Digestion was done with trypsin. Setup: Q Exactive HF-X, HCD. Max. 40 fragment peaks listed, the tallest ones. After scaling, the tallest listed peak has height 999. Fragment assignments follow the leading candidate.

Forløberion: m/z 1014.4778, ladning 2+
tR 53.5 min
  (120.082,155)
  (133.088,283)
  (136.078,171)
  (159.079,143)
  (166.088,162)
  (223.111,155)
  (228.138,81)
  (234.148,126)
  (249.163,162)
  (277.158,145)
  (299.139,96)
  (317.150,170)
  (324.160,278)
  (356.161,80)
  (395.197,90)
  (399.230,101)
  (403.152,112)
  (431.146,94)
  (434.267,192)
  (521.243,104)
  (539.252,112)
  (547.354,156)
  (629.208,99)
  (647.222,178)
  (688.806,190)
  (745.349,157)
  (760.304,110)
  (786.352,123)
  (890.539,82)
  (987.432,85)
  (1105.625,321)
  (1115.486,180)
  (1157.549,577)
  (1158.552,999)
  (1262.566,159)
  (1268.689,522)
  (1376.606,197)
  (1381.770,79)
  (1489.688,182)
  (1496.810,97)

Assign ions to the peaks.
166.088 (y1), 223.111 (y2), 324.160 (y3), 395.197 (y4), 539.252 (y6), 277.158 (b2), 786.352 (b7), 987.432 (b9), 1115.486 (b10), 1262.566 (b11), 1376.606 (b12), 688.806 (b12++), 1489.688 (b13), 745.349 (b13++), 521.243 (y6-H2O), 249.163 (a2), 317.150 (int GSAT), 120.082 (imm F), 136.078 (imm Y)

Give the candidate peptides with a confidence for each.
YLADGHESNQFNLGSATGF
Match probability: 99%